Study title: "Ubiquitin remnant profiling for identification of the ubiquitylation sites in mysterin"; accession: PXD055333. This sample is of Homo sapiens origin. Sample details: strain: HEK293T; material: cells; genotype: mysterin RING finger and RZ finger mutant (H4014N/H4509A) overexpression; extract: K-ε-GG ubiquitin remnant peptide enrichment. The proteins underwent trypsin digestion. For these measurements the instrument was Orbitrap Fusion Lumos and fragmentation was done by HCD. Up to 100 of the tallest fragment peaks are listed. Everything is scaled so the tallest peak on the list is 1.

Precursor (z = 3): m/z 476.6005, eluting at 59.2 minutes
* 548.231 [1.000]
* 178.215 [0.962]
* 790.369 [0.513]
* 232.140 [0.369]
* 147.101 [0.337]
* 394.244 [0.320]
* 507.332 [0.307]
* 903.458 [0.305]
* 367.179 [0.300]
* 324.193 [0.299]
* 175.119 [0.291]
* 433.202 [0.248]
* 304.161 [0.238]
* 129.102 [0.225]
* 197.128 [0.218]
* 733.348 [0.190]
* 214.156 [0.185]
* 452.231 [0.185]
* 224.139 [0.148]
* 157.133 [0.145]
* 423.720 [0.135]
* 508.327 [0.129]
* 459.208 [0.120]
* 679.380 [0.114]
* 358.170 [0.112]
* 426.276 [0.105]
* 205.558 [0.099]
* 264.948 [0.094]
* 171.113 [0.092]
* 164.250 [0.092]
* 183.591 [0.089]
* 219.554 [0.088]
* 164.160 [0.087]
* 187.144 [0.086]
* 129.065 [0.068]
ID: QLVALLK(gg)DEER - 0.99
Modifications: a diglycine remnant of ubiquitin on K7
Elemental formula: C61H106N18O21
Share of listed intensity explained: 51%
Source protein: Epsin-2 (EPN2, O95208)
Position in protein: 129-139
Protein's organism: Homo sapiens
Assignments: int VA at 171.113 | y(1) at 175.119 | a(2) at 214.156 | b(2)-H2O at 224.139 | y(2) at 304.161 | b(3)-NH3 at 324.193 | int K(gg)D at 358.170 | b(4)-H2O at 394.244 | y(3) at 433.202 | y(6)²⁺ at 452.231 | b(5)-H2O at 507.332 | y(4) at 548.231 | y(5) at 790.369 | y(6) at 903.458